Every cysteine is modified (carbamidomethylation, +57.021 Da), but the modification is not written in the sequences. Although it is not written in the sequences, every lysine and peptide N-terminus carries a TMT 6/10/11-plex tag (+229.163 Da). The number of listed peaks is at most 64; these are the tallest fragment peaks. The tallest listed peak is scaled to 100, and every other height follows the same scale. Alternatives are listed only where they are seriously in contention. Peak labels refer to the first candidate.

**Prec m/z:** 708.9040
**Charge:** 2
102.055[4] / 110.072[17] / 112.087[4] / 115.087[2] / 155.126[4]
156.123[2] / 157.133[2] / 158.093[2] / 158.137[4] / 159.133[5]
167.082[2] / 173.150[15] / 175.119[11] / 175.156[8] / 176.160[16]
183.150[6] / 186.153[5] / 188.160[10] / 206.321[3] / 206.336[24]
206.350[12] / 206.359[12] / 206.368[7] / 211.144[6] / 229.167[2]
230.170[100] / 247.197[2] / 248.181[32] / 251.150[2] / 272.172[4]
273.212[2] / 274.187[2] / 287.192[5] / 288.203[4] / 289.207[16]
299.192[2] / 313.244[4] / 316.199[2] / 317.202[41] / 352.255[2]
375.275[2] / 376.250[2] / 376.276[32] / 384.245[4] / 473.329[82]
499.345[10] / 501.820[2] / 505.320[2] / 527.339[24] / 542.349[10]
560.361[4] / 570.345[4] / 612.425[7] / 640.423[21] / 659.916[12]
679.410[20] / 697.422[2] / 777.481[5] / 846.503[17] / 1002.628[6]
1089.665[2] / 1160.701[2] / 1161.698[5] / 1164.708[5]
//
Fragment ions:
110.072: imm H
183.150: int(PI-CO)
211.144: int(PI)
230.170: whole tag
251.150: int(IH)
289.207: a1
317.202: b1
376.276: y1
473.329: y2
499.345: a3
501.820: y7-H3PO4^2+
527.339: b3
542.349: y3-H3PO4
612.425: a4
640.423: b4
659.916: precursor-H3PO4^2+
679.410: y4-H3PO4
777.481: b5
846.503: b6-H3PO4
1002.628: y7-H3PO4
Call: SPIIHS[Phospho]PK 0.99
Monoisotopic mass: 1415.7943 Da
Mass error: -0.6 ppm
Intensity explained: 64%
Bond coverage: 6 of 7
Measured neutral mass: 1415.793 Da
Order taken from the database: P2-I3

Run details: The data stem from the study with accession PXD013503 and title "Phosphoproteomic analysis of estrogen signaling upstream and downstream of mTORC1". Species sampled: Homo sapiens. Conditions of this sample: strain: MCF-7; material: cells; mixed conditions: estrogen; estrogen plus rapamycin. Analysis was carried out on Q Exactive.